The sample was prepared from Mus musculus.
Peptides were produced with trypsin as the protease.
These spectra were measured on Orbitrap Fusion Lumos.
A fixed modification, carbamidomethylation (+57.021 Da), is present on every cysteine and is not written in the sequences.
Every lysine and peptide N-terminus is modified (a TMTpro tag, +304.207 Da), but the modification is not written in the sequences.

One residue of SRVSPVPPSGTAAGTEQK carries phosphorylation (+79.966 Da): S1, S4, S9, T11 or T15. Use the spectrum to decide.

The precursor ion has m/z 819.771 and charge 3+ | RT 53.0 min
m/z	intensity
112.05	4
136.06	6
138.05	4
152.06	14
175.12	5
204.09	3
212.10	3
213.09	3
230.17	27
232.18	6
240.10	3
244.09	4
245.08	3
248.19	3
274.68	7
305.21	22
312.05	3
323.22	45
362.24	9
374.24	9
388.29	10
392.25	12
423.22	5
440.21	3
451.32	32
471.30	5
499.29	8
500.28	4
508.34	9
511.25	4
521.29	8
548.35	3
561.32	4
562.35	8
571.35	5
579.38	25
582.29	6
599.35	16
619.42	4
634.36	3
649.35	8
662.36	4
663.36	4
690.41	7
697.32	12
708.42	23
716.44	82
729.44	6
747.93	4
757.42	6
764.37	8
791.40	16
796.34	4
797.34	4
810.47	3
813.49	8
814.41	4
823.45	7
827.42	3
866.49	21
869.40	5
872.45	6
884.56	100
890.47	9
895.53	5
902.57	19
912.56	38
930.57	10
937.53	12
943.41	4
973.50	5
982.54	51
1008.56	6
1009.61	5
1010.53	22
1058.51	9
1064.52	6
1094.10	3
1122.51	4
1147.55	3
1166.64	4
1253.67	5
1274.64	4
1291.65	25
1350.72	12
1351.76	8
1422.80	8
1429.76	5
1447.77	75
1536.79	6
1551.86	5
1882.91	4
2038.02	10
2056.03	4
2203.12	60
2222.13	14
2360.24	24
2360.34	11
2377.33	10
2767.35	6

Site assignment: S4 (SRVS[Phospho]PVPPSGTAAGTEQK). For b2^2 at 274.68, b1 at 392.25 and b2 at 548.35, S4 gives a match and placement on S1 gives none. b6 at 1010.53, y11 at 1350.72 and y12 at 1447.77: consistent with S4, not with S9. b6 at 1010.53, y11 at 1350.72 and y12 at 1447.77 can be matched with the modification on S4, but not with it on T11.

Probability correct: 0.99
Peak annotations:
y1	451.32
y2	579.38
y3	708.42
y5	866.49
y6	937.53
y7	1008.56
y9	1166.64
y10	1253.67
y11	1350.72
y12	1447.77
b1	392.25
b2	548.35
b2^2	274.68
b4	814.41
b6	1010.53
y2-17	562.35
y3-18	690.41
y12-18	1429.76
b4-98	716.44
b5-98	813.49
b6-98	912.56
b7-98	1009.61
b9-17	1274.64
b11-98	1351.76
b12-98	1422.80
a3	619.42
a6	982.54
int(PPSGT)	440.21
int(PPSGTA)	511.25
whole tag	305.21